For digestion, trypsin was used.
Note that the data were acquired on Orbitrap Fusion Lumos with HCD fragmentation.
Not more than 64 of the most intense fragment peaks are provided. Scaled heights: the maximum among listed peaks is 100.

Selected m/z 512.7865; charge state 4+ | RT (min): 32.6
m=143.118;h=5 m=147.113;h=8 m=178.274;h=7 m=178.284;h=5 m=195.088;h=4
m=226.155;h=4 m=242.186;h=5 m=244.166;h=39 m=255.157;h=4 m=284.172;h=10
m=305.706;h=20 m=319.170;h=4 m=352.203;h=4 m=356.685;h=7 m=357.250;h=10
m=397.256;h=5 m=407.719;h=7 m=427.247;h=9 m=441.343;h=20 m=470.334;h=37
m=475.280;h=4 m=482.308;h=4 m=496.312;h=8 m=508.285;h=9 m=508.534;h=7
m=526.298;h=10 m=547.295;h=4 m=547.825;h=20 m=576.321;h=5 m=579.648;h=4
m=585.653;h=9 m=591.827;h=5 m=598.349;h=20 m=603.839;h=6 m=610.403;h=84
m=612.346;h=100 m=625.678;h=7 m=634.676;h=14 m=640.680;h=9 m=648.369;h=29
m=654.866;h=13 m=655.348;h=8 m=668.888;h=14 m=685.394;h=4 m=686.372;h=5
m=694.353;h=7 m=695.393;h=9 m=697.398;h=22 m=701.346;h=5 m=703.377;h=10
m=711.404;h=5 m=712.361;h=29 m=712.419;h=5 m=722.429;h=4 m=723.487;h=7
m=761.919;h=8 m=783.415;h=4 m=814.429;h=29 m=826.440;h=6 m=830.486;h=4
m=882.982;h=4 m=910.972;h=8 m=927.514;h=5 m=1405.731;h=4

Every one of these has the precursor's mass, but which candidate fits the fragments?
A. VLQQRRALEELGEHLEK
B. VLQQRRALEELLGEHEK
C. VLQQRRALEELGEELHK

VLQQRRALEELGEELHK, listed as C. How many b and y ions does each candidate match? 12 for A, 7 for B and 15 for C.

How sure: 0.99
Fragment assignments:
* 612.346 = b10^2+
* 712.361 = y6
* 697.398 = b12^2+
* 547.825 = b9^2+
* 634.676 = b16^3+
* 668.888 = b11^2+
* 526.298 = y4
* 703.377 = y12-H2O^2+
* 284.172 = y2
* 508.285 = b13^3+
* 147.113 = y1
* 761.919 = b13^2+
* 694.353 = y6-H2O
* 508.534 = precursor-NH3^4+
* 356.685 = y6^2+
* 603.839 = b10-NH3^2+
* 826.440 = b14^2+
* 397.256 = y3
* 319.170 = y5-H2O^2+
* 882.982 = b15^2+
* 1405.731 = y12-H2O